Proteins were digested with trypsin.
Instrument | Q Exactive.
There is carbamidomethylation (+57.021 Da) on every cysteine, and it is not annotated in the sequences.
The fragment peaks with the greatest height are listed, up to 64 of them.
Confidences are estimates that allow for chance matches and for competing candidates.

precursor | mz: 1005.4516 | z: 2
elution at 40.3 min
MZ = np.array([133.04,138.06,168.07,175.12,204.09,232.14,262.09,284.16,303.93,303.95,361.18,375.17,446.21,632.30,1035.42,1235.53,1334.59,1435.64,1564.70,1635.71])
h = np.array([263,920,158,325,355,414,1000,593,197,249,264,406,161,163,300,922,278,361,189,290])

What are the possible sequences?
1. TCLAETVSLCNEAAEEGR [firm, 99%]

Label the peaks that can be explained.
262.09: b2, 1235.53: y11, 232.14: y2, 375.17: b3, 1435.64: y13, 175.12: y1, 1035.42: y9, 1635.71: y15, 1334.59: y12, 361.18: y3, 133.04: immonium C(cam), 1564.70: y14, 632.30: y6, 446.21: b4